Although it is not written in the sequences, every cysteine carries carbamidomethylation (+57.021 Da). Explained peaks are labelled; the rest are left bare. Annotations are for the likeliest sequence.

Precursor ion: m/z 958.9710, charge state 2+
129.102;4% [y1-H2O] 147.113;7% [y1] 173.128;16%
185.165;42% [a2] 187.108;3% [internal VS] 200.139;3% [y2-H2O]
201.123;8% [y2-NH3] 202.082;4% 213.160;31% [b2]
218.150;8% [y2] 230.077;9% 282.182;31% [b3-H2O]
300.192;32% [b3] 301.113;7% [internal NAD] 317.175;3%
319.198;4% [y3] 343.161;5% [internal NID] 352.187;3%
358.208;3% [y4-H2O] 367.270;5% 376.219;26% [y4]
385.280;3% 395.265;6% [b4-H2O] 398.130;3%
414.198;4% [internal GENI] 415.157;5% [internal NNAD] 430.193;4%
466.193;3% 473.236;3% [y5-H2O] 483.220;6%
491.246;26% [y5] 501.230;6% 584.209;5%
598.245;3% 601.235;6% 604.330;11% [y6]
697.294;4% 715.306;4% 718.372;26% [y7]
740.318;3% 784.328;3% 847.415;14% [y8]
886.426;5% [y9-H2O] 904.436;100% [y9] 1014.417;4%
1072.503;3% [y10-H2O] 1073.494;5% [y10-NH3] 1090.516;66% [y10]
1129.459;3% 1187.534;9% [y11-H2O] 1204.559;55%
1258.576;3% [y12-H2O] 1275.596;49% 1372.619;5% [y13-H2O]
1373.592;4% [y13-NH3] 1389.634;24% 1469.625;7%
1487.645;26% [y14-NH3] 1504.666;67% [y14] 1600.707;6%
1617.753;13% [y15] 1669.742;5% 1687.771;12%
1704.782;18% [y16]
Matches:
* LVSLNNADWGENIDGTAK 0.99
PTMs: none
Chemical formula: C82H129N23O30
Monoisotopic mass: 1915.9276 Da
Precursor error: -0.1 ppm
Precursor neutral mass: 1915.927 Da
Stretches of unproven order: L1-V2, N5-D8

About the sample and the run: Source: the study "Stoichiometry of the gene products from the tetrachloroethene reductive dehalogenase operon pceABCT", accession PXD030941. Sonication lysis, ultracentrifugation into soluble and membrane fractions, RapiGest, reduction/alkylation, Trypsin/LysC digestion, C18 stage tip; nanoLC C18 150 min gradient on Orbitrap Exploris 480, DDA top10 HCD. Enzymatic digestion was performed using trypsin. Spectrometer: Orbitrap Exploris 480.